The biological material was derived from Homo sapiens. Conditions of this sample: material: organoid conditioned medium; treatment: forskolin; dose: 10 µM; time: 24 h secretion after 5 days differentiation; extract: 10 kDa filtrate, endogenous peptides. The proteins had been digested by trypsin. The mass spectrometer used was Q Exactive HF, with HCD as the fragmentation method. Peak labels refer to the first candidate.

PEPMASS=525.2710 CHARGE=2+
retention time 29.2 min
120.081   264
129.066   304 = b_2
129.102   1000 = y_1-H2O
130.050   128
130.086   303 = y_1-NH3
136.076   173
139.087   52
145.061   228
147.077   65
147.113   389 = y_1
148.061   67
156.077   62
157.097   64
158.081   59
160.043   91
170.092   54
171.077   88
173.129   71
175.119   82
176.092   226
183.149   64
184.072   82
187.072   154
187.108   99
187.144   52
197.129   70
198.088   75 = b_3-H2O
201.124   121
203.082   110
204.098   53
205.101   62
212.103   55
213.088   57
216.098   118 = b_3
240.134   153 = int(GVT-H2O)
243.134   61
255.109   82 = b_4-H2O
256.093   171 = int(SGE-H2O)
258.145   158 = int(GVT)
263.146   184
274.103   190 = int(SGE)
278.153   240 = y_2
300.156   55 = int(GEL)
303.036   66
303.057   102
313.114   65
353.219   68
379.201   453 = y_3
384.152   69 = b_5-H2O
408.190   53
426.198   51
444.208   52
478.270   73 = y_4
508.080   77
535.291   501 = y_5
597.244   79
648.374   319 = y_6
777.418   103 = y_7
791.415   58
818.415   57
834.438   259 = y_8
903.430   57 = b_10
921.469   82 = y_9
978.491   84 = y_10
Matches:
- AGSGELGVTMK (prob. 99%)
Elemental formula: C43H76N12O16S
Share of listed intensity explained: 58%
Cleavages seen: 10 of 10
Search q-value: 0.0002
Organism: Homo sapiens
Specificity: one end was not made by the enzyme